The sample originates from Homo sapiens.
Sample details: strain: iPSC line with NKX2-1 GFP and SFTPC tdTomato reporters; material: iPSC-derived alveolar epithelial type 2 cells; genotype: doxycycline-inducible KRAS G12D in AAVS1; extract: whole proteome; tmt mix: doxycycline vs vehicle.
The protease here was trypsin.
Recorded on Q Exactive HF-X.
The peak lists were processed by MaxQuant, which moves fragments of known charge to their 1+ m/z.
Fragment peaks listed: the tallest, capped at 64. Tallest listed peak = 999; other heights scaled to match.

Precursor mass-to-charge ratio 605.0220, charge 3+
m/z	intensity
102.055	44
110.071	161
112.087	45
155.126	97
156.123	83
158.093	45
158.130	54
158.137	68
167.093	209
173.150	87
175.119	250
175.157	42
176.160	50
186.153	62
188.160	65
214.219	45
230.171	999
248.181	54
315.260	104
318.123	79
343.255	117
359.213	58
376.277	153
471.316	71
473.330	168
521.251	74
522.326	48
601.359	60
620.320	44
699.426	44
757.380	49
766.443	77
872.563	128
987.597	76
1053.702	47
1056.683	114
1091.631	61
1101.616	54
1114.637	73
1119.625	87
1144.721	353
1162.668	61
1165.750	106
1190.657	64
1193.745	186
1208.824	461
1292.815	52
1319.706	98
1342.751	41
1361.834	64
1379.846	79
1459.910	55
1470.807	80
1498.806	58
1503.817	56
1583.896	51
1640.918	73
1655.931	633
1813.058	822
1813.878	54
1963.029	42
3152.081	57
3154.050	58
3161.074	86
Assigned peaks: 175.119 -> y1 | 521.251 -> y4 | 620.320 -> y5 | 757.380 -> y6 | 1114.637 -> y7 | 1342.751 -> y9 | 1470.807 -> y10 | 343.255 -> b1 | 471.316 -> b2 | 699.426 -> b4 | 1056.683 -> b5 | 1193.745 -> b6 | 1292.815 -> b7 | 1379.846 -> b8 | 158.093 -> y1-NH3 | 318.123 -> y2-NH3 | 1361.834 -> b8-H2O | 315.260 -> a1 | 1165.750 -> a6 | 1813.058 -> prec | 102.055 -> E immonium | 110.071 -> H immonium | 112.087 -> R-NH3 immonium | 230.171 -> tag ion
Peptide call: (tmt)-IQVEK(tmt)HVSVC(cam)R [secure, 99%]
Mods: a TMT 6/10/11-plex tag on the N-terminus, a TMT 6/10/11-plex tag on K5 and carbamidomethylation on C10; Chemical formula: C73[13C]8H139N21[15N]2O21S; Precursor error: -0.2 ppm; Bond coverage: 8 of 10; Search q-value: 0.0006